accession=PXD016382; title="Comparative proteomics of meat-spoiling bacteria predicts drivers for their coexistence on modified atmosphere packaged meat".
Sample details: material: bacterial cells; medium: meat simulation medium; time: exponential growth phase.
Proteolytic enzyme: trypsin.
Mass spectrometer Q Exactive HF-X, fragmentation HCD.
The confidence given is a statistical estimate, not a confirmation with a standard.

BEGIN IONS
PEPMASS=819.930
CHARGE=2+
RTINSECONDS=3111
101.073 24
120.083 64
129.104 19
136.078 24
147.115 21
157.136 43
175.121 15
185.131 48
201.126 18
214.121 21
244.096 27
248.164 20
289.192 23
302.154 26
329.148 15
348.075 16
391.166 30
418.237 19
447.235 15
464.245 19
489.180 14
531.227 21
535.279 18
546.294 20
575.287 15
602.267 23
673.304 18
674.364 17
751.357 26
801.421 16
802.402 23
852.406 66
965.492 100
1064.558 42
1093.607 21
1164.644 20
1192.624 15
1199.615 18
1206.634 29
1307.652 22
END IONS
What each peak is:
m/z 101.073: immonium Q
m/z 120.083: immonium F
m/z 129.104: y1-H2O
m/z 147.115: y1
m/z 157.136: a2
m/z 185.131: b2
m/z 244.096: int. DQ
m/z 248.164: y2
m/z 391.166: int. FDQ
m/z 464.245: y4
m/z 535.279: y5
m/z 575.287: b5
m/z 674.364: b6
m/z 751.357: y7
m/z 852.406: y8
m/z 965.492: y9
m/z 1064.558: y10
m/z 1192.624: y11
m/z 1307.652: y12
Assignment: ALFDQVITSEATDTK, firm, 99%
Modifications: none | Chemical formula: C71H115N17O27 | Explained intensity: 61% | Protein match: SNF2 helicase associated domain-containing protein (RAK27_05720, A0AAW9JRB4) | Position in protein: 1043-1057 | Residues the ladder does not order: A1-L2, S9-E10, T12-D13